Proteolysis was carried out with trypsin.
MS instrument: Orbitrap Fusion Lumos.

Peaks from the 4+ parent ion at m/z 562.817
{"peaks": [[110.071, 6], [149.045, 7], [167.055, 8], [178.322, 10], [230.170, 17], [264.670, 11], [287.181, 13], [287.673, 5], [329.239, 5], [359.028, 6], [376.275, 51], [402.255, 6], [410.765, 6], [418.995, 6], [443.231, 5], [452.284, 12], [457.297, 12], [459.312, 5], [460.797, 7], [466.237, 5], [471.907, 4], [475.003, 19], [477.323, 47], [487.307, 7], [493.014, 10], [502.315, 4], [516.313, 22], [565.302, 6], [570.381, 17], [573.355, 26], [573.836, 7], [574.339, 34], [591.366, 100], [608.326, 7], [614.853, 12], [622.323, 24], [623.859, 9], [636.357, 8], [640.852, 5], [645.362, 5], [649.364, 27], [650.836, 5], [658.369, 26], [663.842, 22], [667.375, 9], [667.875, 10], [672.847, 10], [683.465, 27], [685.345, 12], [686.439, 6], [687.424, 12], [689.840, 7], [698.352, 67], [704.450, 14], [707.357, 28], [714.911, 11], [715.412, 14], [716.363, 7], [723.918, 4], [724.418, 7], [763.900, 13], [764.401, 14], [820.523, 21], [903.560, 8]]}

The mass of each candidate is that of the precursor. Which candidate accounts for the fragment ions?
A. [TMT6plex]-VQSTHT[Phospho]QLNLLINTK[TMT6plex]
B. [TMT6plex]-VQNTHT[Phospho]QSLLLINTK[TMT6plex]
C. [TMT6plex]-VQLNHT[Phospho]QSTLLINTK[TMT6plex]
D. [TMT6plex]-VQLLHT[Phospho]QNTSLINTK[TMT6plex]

Result: D, [TMT6plex]-VQLLHT[Phospho]QNTSLINTK[TMT6plex].

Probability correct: 99%
Identified fragments:
y3	591.366
y1	376.275
y2	477.323
y3-NH3	574.339
b10-H2O++	707.357
b4	683.465
y3-H2O	573.355
b8++	622.323
b9-H2O++	663.842
b7-H3PO4++	516.313
b5	820.523
b3	570.381
tag ion	230.170
y4	704.450
b11-H2O++ isotope	764.401
b11-H2O++	763.900
y3-H2O++	287.181
b2	457.297
b6-H3PO4++	452.284
y4-NH3	687.424
b10-H3PO4++ isotope	667.875
b9++	672.847
b10-H3PO4++	667.375
b9-H3PO4++	623.859
b6-H3PO4	903.560
b11-H3PO4++ isotope	724.418
b10++	716.363
b7++	565.302
b5-NH3++	402.255
y4-H2O	686.439
b5++	410.765
immonium H	110.071
b1	329.239
y3-NH3++	287.673
y2-H2O	459.312
b11-H3PO4++	723.918